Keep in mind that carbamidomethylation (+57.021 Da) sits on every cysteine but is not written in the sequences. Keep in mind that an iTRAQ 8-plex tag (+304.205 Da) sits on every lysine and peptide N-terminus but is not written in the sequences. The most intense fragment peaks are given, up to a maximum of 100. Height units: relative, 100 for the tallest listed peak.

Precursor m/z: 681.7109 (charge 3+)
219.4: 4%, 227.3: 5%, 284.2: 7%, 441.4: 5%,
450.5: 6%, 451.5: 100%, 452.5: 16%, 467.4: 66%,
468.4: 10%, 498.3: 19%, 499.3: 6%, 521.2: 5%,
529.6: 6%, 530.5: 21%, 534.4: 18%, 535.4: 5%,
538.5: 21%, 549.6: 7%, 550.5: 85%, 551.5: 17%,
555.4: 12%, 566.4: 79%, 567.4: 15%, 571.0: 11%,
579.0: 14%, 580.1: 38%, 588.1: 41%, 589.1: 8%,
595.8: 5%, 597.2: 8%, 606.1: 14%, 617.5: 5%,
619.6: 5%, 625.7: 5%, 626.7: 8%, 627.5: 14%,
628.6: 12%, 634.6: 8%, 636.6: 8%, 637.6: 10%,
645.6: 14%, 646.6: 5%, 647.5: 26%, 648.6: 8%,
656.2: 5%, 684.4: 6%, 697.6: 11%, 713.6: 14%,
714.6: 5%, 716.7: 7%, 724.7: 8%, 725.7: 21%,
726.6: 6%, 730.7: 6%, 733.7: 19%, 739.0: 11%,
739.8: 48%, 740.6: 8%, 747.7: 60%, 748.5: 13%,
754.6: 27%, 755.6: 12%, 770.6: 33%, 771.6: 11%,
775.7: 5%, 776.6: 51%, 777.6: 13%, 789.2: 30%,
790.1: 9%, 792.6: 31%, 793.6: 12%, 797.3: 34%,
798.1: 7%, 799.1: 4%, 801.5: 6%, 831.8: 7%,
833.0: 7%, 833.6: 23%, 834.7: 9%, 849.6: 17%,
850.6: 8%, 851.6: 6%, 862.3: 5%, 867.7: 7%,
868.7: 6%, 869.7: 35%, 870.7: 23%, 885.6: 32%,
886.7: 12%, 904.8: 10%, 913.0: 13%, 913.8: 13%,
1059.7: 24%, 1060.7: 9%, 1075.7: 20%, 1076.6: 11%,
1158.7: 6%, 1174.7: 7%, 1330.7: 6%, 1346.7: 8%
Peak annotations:
451.5: y1 +K
550.5: y2 +V
697.6: y3 +F
754.6: y4 +G
869.7: y5 +D
549.6: y7²⁺ +EV
606.1: y8²⁺ +P[Oxidation]
634.6: y9²⁺ +G
534.4: b3 +TGA
647.5: b4 +L
776.6: b5 +E
833.6: b6 +G
1075.7: b8 +P[Oxidation]E
538.5: b8²⁺
1174.7: b9 +V
588.1: b9²⁺
645.6: b10²⁺ +D
1346.7: b11 +G
747.7: b12²⁺ +F
797.3: b13²⁺ +V
529.6: b8-H2O²⁺
579.0: b9-H2O²⁺
636.6: b10-H2O²⁺
619.6: a4
452.5: y1 iso1
535.4: b3 iso1
551.5: y2 iso1
648.6: b4 iso1
777.6: b5 iso1
834.7: b6 iso1
870.7: y5 iso1
1076.6: b8 iso1
Assignment: TGALEGP[Oxidation]EVDGFVK 0.65; another sequence or form 0.35
Observed mass: 2042.111 Da

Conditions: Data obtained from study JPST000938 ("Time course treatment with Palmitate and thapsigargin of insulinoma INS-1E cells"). The sample is from Rattus rattus. Conditions of this sample: material: INS-1E insulinoma cells; strain: INS-1E. The peptides come from proteins digested with trypsin. The spectra come from LTQ Orbitrap Velos, and fragmentation was by CID. Fragments were measured at unit resolution, so match them within 0.5 m/z.